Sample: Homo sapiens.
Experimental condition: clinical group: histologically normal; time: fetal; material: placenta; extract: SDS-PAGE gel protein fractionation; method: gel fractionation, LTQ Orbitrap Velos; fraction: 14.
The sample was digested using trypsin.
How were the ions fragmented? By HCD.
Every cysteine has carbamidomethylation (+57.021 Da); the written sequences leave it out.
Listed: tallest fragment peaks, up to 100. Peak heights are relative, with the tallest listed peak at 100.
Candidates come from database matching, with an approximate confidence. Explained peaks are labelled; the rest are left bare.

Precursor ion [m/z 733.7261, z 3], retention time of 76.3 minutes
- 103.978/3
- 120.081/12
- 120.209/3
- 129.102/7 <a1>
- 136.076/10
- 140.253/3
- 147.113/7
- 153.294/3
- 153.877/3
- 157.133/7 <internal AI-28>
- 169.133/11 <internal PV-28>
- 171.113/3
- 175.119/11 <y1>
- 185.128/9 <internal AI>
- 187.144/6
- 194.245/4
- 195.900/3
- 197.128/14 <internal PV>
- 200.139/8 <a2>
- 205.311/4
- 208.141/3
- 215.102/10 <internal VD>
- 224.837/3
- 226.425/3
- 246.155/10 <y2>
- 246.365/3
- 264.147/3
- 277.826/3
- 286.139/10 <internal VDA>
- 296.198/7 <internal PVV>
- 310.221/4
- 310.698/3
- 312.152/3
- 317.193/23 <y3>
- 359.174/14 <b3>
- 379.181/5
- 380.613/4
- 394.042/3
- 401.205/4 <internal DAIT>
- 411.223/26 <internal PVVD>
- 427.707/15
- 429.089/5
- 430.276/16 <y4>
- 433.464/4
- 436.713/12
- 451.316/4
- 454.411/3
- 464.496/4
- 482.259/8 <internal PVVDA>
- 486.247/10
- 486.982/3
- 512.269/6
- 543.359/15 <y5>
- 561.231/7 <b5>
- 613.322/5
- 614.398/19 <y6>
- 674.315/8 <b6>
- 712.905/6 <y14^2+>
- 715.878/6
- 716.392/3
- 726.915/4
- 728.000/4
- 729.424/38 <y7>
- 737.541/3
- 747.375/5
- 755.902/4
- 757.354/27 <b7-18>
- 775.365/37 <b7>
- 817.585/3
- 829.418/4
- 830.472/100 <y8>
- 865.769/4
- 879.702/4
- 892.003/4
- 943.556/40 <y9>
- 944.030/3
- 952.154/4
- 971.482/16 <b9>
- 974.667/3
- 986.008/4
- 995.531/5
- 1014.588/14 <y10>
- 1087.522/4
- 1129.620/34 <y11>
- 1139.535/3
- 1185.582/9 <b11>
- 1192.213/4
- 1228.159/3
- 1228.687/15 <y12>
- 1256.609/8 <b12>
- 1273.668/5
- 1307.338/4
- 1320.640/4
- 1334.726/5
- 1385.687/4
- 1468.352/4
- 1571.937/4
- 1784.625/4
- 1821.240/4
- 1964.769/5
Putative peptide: (+43.01)-LAMSDLTPVVDAITDALLAAR
Conf.: 99%
Modifications: carbamylation on the N-terminus | Chemical formula: C95H163N25O32S | Monoisotopic mass: 2198.1617 Da | Precursor mass error: -2.4 ppm | Protein: 11-beta-hydroxysteroid dehydrogenase type 2 (HSD11B2, P80365) | Residues: 313-333 | Species: Homo sapiens | Measured neutral mass: 2198.156 Da